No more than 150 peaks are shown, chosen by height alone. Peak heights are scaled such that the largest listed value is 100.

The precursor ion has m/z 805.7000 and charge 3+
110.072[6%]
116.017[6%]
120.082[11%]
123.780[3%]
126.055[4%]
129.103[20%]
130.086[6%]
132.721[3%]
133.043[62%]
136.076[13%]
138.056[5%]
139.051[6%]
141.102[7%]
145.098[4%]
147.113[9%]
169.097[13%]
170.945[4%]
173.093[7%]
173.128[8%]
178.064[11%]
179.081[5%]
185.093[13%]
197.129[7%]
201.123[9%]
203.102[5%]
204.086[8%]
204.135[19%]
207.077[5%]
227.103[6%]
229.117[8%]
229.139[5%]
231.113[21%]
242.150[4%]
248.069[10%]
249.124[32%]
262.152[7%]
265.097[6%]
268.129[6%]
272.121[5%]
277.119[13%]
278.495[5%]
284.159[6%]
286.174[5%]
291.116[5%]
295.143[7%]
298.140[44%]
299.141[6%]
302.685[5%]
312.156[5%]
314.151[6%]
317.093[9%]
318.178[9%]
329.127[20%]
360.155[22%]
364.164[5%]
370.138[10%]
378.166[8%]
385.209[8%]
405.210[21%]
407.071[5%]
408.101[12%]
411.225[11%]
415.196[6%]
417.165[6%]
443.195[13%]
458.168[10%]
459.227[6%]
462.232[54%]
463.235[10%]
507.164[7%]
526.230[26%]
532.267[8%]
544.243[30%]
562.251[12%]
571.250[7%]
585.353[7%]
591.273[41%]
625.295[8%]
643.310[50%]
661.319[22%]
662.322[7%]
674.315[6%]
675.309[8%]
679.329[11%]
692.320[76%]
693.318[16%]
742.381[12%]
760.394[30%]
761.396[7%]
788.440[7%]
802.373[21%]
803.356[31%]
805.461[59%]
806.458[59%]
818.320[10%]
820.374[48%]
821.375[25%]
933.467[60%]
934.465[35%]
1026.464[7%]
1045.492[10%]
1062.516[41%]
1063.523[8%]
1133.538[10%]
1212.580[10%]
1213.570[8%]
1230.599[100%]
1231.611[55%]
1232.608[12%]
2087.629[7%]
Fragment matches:
147.113 y1+ +K
204.135 y2+ +G
318.178 y3+ +N
405.210 y4+ +S
462.232 y5+ +G
591.273 y6+ +E
692.320 y7+ +T
820.374 y8+ +Q
933.467 y9+ +L
1062.516 y10+ +E
1133.538 y11+ +A
1230.599 y12+ +P
277.119 b2+ +EF
378.166 b3+ +T
679.329 b6+ +TTV
129.103 y1-H2O+
130.086 y1-NH3+
674.315 y7-H2O+
802.373 y8-H2O+
803.356 y8-NH3+
1045.492 y10-NH3+
1212.580 y12-H2O+
360.155 b3-H2O+
562.251 b5-H2O+
661.319 b6-H2O+
760.394 b7-H2O+
249.124 a2+
141.102 int. PA-CO
169.097 int. PA
173.128 int. TV-CO
185.093 int. TT-H2O
201.123 int. TV
203.102 int. TT
242.150 int. LQ
248.069 int. SC[Carbamidomethyl]
286.174 int. VVS
298.140 int. PAE
329.127 int. C[Carbamidomethyl]PA
408.101 int. SC[Carbamidomethyl]C[Carbamidomethyl]
411.225 int. PAEL
458.168 int. C[Carbamidomethyl]PAE
120.082 imm. F
133.043 imm. C(cam)
299.141 int. PAE isotope
463.235 y5+ isotope
662.322 b6-H2O+ isotope
693.318 y7+ isotope
761.396 b7-H2O+ isotope
821.375 y8+ isotope
934.465 y9+ isotope
1063.523 y10+ isotope
1231.611 y12+ isotope
1232.608 y12+ 2nd isotope
Peptide call: EFTTTVVSC[Carbamidomethyl]C[Carbamidomethyl]PAELQTEGSNGK [0.99]
Chemical formula: C99H159N27O39S2
Calculated monoisotopic mass: 2414.0730 Da
Precursor error: +2.1 ppm
Backbone bonds with an ion: 15 of 21
Protein match: Alanyl-tRNA editing protein Aarsd1 (AARSD1, Q9BTE6)
Protein positions: 13-34
Neutral mass: 2414.078 Da

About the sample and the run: This one is from Homo sapiens. The sample: strain: HEK293T; material: cells; method: Q Exactive, data-dependent MS/MS. For digestion, trypsin was used. Fragmentation method: HCD.